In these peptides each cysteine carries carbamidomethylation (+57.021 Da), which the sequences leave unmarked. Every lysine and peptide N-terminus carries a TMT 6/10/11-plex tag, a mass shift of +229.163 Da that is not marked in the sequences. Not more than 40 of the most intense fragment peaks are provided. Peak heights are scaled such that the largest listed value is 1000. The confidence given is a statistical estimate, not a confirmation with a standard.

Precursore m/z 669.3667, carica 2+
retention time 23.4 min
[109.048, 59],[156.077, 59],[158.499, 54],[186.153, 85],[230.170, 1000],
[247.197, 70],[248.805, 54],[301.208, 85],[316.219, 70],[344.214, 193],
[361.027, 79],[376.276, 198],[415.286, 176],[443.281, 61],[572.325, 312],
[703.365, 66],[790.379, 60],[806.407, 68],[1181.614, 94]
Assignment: NVEMMQK
Confidence: 0.99
Competing matches: none
Calculated mass: 1336.7249 Da
Mass error: -4.5 ppm
Intensity explained: 73%
Backbone bonds with an ion: 5 of 6
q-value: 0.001
Observed mass: 1336.719 Da
Explained peaks: whole tag 230.17; a1 316.22; b1 344.21; y1 376.28; a2 415.29; b2 443.28; b3 572.33; b4 703.37

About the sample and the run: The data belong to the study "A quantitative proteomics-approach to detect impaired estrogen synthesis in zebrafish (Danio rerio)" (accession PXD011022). Taxonomy: Danio rerio. Conditions of this sample: material: liver; time: 21 days exposure. The protein sample was treated with trypsin for digestion. Instrument = Q Exactive.